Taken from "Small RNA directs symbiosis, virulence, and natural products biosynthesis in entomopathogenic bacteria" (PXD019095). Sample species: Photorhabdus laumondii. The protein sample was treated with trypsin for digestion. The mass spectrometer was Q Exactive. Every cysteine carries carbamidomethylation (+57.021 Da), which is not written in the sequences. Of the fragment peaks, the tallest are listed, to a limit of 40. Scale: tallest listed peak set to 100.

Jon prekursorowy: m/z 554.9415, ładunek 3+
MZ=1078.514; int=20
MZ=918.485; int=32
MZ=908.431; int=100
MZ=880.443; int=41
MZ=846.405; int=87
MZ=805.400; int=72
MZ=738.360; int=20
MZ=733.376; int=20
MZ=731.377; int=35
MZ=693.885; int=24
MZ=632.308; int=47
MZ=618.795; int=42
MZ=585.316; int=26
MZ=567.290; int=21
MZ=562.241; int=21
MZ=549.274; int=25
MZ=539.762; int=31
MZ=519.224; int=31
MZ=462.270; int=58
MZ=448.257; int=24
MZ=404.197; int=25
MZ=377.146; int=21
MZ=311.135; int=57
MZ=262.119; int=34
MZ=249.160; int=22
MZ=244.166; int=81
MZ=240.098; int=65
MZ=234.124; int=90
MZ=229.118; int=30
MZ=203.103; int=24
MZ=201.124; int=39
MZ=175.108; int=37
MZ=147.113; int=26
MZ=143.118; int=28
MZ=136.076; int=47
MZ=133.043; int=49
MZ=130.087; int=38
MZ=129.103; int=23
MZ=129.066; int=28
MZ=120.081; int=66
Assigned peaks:
m/z 120.081: imm. F
m/z 129.103: y1-18
m/z 130.087: y1-17
m/z 133.043: imm. C(cam)
m/z 136.076: imm. Y
m/z 147.113: y1
m/z 240.098: b2-17
m/z 244.166: y2
m/z 311.135: b3-17
m/z 448.257: y4
m/z 539.762: y9^2
m/z 567.290: b6-18
m/z 618.795: y11^2
m/z 805.400: y7
m/z 918.485: y8
Rank 1: QQAVSACLGYHGFPK
Certainty: confident
Mods: only the fixed ones
Chemical formula: C74H111N21O21S
Calculated mass: 1661.7984 Da
Precursor mass error: +2.6 ppm
Organism: Photorhabdus laumondii
Precursor neutral mass: 1661.803 Da
Order taken from the database: Q1-V4, S5-A6, G9-H11, G12-F13